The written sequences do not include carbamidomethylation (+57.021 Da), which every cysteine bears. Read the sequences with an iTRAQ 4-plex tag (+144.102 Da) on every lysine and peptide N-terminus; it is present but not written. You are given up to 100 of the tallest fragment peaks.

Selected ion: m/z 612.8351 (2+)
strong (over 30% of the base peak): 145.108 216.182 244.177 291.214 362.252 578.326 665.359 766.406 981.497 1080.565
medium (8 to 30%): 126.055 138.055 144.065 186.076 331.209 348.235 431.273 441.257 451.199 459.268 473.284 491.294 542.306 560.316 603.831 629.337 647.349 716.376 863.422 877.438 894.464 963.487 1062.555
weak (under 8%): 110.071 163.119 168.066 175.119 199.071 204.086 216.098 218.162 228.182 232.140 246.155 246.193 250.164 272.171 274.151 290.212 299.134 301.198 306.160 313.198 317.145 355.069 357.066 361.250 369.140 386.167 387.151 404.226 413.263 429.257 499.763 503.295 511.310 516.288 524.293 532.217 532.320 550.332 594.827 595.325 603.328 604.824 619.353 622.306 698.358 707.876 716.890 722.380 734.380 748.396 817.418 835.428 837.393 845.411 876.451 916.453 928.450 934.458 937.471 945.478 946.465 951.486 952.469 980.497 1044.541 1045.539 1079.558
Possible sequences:
#1 VSQTSSEAK | 99%
PTMs: only the fixed ones
Elemental formula: C45[13C]6H89N13[15N]2O19
Calculated monoisotopic mass: 1223.6601 Da
Mass error: -3.6 ppm
Share of listed intensity explained: 73%
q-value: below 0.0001
Taxon: Mus musculus
Stretches of unproven order: none
Peaks accounted for: 145.108 (intact tag); 216.098 (int. SQ); 216.182 (a1); 244.177 (b1); 291.214 (y1); 299.134 (int. SQT-H2O); 313.198 (b2-H2O); 317.145 (int. SQT); 331.209 (b2); 362.252 (y2); 431.273 (a3); 441.257 (b3-H2O); 459.268 (b3); 473.284 (y3-H2O); 491.294 (y3); 532.320 (a4); 542.306 (b4-H2O); 560.316 (b4); 578.326 (y4); 603.831 (p-H2O++); 619.353 (a5); 629.337 (b5-H2O); 647.349 (b5); 665.359 (y5); 716.376 (b6-H2O); 734.380 (b6); 748.396 (y6-H2O); 766.406 (y6); 835.428 (a7); 845.411 (b7-H2O); 863.422 (b7); 876.451 (y7-H2O); 877.438 (y7-NH3); 894.464 (y7); 916.453 (b8-H2O); 934.458 (b8); 963.487 (y8-H2O); 981.497 (y8)

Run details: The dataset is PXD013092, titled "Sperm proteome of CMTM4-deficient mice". Origin (species): Mus musculus. Digestion was done with trypsin. Instrument used: Q Exactive.